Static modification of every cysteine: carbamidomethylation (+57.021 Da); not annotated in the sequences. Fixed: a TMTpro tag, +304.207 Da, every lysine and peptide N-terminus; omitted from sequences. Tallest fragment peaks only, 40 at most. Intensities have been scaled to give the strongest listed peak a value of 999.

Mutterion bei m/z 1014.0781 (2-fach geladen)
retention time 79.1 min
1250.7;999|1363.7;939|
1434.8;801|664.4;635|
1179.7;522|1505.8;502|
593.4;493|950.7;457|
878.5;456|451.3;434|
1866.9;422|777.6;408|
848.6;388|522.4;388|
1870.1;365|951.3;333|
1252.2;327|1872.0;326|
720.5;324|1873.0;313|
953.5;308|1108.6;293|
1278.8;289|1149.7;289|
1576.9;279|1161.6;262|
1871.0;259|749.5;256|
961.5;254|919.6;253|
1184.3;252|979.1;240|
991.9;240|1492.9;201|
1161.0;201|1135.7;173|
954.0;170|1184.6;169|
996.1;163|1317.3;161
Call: TETLEETAALAAAK (high)
Mods: only the fixed ones
Calculated monoisotopic mass: 2026.1443 Da
Matched intensity: 62%
Cleavages seen: 10 of 13
From protein: Putative oxidoreductase (KY5_2289, A0A291Q748)
Protein positions: 43-56
Stretches of unproven order: T1-E2, T3-L4, E6-T7
Peak assignments: 451.3 (y1), 522.4 (y2), 593.4 (y3), 664.4 (y4), 749.5 (b4), 777.6 (y5), 848.6 (y6), 878.5 (b5), 919.6 (y7), 1108.6 (b7), 1149.7 (y9), 1161.6 (b8-18), 1179.7 (b8), 1250.7 (b9), 1278.8 (y10), 1363.7 (b10), 1434.8 (b11), 1492.9 (y12), 1505.8 (b12), 1576.9 (b13)

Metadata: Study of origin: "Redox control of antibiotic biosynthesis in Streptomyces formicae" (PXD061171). Sample species: Streptomyces formicae. Digestion was done with trypsin. The instrument in this experiment was Orbitrap Eclipse; ions were fragmented by CID. Expect fragment mass errors of up to 0.5 m/z.